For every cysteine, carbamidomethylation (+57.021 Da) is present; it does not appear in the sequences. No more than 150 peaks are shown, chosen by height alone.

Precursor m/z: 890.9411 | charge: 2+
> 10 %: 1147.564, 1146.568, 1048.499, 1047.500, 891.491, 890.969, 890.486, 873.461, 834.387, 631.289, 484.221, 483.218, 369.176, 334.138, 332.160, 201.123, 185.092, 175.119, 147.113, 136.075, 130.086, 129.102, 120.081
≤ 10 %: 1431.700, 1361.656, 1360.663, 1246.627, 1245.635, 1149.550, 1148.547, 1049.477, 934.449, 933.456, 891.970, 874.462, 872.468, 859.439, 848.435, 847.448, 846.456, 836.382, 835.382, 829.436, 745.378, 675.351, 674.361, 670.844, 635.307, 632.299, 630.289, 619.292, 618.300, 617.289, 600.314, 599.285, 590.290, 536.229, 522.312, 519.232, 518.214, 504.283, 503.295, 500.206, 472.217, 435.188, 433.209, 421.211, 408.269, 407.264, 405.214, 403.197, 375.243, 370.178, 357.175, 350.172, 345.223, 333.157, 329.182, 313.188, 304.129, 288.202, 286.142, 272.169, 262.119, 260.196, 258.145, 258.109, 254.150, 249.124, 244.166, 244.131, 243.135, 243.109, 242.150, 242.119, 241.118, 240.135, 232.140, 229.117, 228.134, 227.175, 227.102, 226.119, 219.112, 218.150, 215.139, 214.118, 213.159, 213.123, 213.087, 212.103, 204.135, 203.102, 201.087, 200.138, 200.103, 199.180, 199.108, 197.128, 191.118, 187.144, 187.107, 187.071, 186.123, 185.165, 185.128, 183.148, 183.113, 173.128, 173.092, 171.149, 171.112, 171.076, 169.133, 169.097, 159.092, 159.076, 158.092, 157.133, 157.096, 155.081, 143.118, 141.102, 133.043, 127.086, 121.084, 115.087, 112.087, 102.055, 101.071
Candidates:
1) TTFAN[+0.9840]VVNVCGNQSIR: secure, 99%
Elemental formula: C74H121N23O26S
Calculated mass: 1779.8574 Da
Mass error: +5.8 ppm
Cleavages seen: 12 of 15
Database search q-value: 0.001
Taxon: Homo sapiens
Neutral mass: 1779.868 Da
Residues the ladder does not order: G11-N12, Q13-S14
Fragment ions: immonium Q at 101.07, immonium R-NH3 at 112.09, immonium F at 120.08, immonium F iso1 at 121.08, immonium C(cam) at 133.04, y1-NH3 at 158.09, y1 at 175.12, b2-H2O at 185.09, b2 at 203.10, int(AN[+0.9840]V) at 286.14, y2 at 288.20, int(VVN) at 313.19, int(QSI) at 329.18, b3-H2O at 332.16, int(FAN[+0.9840]) at 334.14, b3 at 350.17, b4-H2O at 403.20, b4 at 421.21, int(FAN[+0.9840]V) at 433.21, int(TFAN[+0.9840]) at 435.19, y4 at 503.30, b5 at 536.23, y5-NH3 at 600.31, b6-H2O at 617.29, b6 at 635.31, y6 at 674.36, y7 at 834.39, y8 at 933.46, y9 at 1047.50, y9 iso1 at 1048.50, y10 at 1146.57, y10 iso1 at 1147.56, y11 at 1245.64, y12 at 1360.66, y12 iso1 at 1361.66, y13 at 1431.70

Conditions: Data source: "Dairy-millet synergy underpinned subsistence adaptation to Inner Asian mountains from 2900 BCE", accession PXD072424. Organism of origin: Homo sapiens. Recorded for this sample: material: dental calculus; extract: EDTA demineralization, FASP tryptic digest. Cleavage enzyme: trypsin. The peptides were measured on Q Exactive HF.